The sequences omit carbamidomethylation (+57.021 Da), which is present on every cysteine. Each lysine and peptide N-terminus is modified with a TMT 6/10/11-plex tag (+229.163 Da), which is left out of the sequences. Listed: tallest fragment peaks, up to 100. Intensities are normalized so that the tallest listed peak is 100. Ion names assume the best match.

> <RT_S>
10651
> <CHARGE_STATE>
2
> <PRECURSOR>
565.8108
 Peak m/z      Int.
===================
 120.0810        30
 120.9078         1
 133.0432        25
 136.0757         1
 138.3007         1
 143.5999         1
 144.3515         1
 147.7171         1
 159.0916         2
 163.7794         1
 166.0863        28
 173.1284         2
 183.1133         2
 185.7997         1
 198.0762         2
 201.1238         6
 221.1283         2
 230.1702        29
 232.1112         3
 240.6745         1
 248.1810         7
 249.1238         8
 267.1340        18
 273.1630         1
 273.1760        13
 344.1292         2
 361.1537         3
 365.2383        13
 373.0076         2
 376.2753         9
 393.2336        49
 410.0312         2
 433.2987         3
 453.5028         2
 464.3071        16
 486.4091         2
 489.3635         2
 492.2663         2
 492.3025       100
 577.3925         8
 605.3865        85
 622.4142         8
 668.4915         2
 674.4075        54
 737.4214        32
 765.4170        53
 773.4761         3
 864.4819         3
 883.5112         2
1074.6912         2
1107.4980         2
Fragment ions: 166.0863 -> y1 | 267.1340 -> y2 | 393.2336 -> b1 | 492.3025 -> b2 | 605.3865 -> b3 | 765.4170 -> b4 | 864.4819 -> b5 | 249.1238 -> y2-H2O | 365.2383 -> a1 | 464.3071 -> a2 | 577.3925 -> a3 | 737.4214 -> a4 | 173.1284 -> internal VT-CO | 183.1133 -> internal VT-H2O | 201.1238 -> internal VT | 361.1537 -> internal CVT | 120.0810 -> imm F | 133.0432 -> imm C(cam) | 136.0757 -> imm Y | 230.1702 -> tag ion
Match: YVLCVTF
Probability correct: 99%
Elemental formula: C51[13C]4H84N9[15N]O13S
Matched intensity: 79%
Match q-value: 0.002
From protein: Echinoderm microtubule-associated protein-like 2 (EML2, O95834)
Location: 254-260
Species: Homo sapiens
Measured neutral mass: 1129.607 Da
Stretches of unproven order: none

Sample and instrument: The sample was obtained from Homo sapiens. Recorded for this sample: material: lung tissue; clinical group: never-smoker lung adenocarcinoma without EGFR or ALK alteration; extract: tryptic peptides, high-pH reversed-phase fraction, global proteome; fraction: 21. Protein cleavage by trypsin. The measurements used Q Exactive as the mass spectrometer and HCD for fragmentation.